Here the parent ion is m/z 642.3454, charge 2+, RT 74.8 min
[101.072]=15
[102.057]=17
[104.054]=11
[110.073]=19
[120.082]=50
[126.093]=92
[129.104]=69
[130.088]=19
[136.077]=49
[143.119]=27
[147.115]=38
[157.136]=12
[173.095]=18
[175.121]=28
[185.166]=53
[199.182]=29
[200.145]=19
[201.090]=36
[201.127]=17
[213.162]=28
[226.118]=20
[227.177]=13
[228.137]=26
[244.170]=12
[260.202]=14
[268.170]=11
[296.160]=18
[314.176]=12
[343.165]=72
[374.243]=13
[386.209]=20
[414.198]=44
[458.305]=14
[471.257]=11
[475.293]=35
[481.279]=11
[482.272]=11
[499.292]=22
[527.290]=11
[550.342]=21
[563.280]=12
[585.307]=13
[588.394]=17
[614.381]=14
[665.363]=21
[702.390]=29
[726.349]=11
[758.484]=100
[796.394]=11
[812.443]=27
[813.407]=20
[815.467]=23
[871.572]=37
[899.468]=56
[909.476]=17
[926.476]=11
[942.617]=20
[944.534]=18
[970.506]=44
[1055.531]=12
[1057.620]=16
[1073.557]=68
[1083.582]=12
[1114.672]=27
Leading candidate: EALASFDYIVR (99%)
PTMs: none; Formula: C59H90N14O18; Calculated mass: 1282.6558 Da; Error: +16.0 ppm; Cleavages seen: 7 of 10; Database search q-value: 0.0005; Organism: Homo sapiens; Precursor neutral mass: 1282.676 Da; Cleavage: one end was not made by the enzyme; Residues the ladder does not order: E1-A2, Y8-V10
Matched peaks: 175.121 (y1) | 550.342 (y4) | 665.363 (y5) | 812.443 (y6) | 899.468 (y7) | 970.506 (y8) | 1083.582 (y9) | 201.090 (b2) | 314.176 (b3) | 296.160 (b3-H2O) | 102.057 (a1) | 173.095 (a2) | 120.082 (immonium F) | 136.077 (immonium Y)

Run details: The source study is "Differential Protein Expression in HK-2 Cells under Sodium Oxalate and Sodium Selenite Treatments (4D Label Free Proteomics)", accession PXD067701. The sample material stems from Homo sapiens. Conditions of this sample: strain: HK-2; material: cells. Enzymatic digestion was performed using trypsin. Measured on Q Exactive (HCD).